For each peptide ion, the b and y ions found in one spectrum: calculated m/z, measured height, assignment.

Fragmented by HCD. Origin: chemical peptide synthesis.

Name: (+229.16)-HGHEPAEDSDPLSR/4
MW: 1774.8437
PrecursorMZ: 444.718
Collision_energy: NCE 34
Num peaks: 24
175.119 12 y1
236.648 63 y4 2+
262.151 26 y2
263.140 6 b5 3+
281.158 11 b3 2+
286.819 2 b6 3+
294.161 1 y5 2+
329.833 3 b7 3+
345.680 36 b4 2+
367.229 6 b1
368.175 3 b8 3+
375.235 42 y3
394.206 36 b5 2+
424.251 5 b2
429.725 39 b6 2+
472.288 100 y4
494.246 25 b7 2+
551.759 30 b8 2+
561.310 15 b3
587.315 4 y5
595.275 6 b9 2+
652.789 11 b10 2+
674.347 1 y6
690.352 36 b4

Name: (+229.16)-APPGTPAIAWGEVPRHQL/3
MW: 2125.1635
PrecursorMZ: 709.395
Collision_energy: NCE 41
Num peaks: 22
132.102 7 y1
260.160 3 y2
301.207 74 b1
325.690 3 y5 2+
397.219 17 y3
398.260 19 b2
552.334 28 b4
553.320 8 y4
650.373 52 y5
653.382 100 b5
749.442 23 y6
750.435 12 b6
821.472 50 b7
878.484 9 y7
934.556 9 b8
935.506 48 y8
1005.593 5 b9
1121.585 25 y9
1192.622 22 y10
1305.706 5 y11
1376.743 3 y12
1473.796 4 y13

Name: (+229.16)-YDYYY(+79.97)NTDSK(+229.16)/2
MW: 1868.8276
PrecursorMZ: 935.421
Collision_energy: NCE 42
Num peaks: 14
376.276 20 y1
393.234 23 b1
463.308 60 y2
508.260 100 b2
578.335 9 y3
671.324 24 b3
679.382 7 y4
793.425 8 y5
834.387 17 b4
1036.455 2 y6
1077.417 2 b5
1191.460 3 b6
1362.582 1 y8
1407.534 2 b8

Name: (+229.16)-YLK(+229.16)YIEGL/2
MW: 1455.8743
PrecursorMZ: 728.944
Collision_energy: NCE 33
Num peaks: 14
132.102 2 y1
189.123 2 y2
318.166 2 y3
393.234 19 b1
506.318 9 b2
513.823 35 b4 2+
570.365 63 b5 2+
634.886 100 b6 2+
663.397 25 b7 2+
863.576 4 b3
951.571 6 y6
1026.639 2 b4
1064.655 9 y7
1139.723 2 b5

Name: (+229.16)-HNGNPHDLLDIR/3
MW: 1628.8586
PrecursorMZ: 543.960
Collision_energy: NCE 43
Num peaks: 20
175.119 27 y1
184.118 2 b1 2+
241.140 9 b2 2+
269.650 11 b3 2+
288.203 100 y2
326.672 19 b4 2+
367.229 16 b1
375.198 4 b5 2+
403.230 2 y3
441.246 2 y7 2+
443.728 2 b6 2+
481.272 7 b2
501.241 12 b7 2+
516.314 2 y4
557.783 1 b8 2+
629.398 10 y5
652.336 38 b4
744.425 12 y6
881.484 4 y7
978.537 2 y8

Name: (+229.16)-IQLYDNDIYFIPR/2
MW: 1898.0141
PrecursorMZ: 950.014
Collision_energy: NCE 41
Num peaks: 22
175.119 37 y1
272.172 80 y2
343.254 80 b1
385.256 16 y3
471.313 100 b2
532.324 13 y4
584.397 56 b3
695.388 16 y5
747.460 26 b4
808.472 83 y6
862.487 33 b5
923.499 6 y7
976.530 7 b6
1037.542 41 y8
1091.557 91 b7
1152.568 8 y9
1204.641 19 b8
1315.632 7 y10
1367.704 5 b9
1428.716 6 y11
1514.773 1 b10
1556.774 4 y12

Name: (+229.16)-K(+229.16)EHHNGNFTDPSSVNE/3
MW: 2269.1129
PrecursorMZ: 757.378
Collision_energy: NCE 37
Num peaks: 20
148.060 5 y1
262.103 15 y2
358.739 2 b2 2+
427.268 6 b3 2+
495.798 12 b4 2+
552.819 14 b5 2+
581.330 6 b6 2+
587.428 4 b1
632.289 2 y6
638.352 25 b7 2+
711.886 14 b8 2+
716.471 6 b2
762.410 9 b9 2+
819.923 100 b10 2+
853.530 7 b3
868.449 2 b11 2+
911.965 2 b12 2+
955.482 1 b13 2+
990.589 2 b4
1104.631 1 b5

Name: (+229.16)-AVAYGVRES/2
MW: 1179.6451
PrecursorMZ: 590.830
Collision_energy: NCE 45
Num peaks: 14
106.050 6 y1
301.207 73 b1
391.194 21 y3
400.276 64 b2
471.313 100 b3
473.787 13 b7 2+
490.262 7 y4
538.309 2 b8 2+
634.376 38 b4
691.398 95 b5
710.347 8 y6
781.384 15 y7
790.466 15 b6
880.452 11 y8

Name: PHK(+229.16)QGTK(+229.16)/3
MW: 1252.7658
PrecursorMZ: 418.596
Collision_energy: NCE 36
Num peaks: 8
235.119 78 b2
296.692 9 b3 2+
376.276 20 y1
477.323 13 y2
510.334 100 y5 2+
534.345 42 y3
578.864 10 y6 2+
662.403 37 y4

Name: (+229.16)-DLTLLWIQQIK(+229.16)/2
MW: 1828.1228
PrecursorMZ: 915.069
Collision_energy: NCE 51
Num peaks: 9
345.197 100 b1
376.276 17 y1
458.281 45 b2
489.360 6 y2
559.329 74 b3
617.418 2 y3
672.413 38 b4
745.477 1 y4
785.497 14 b5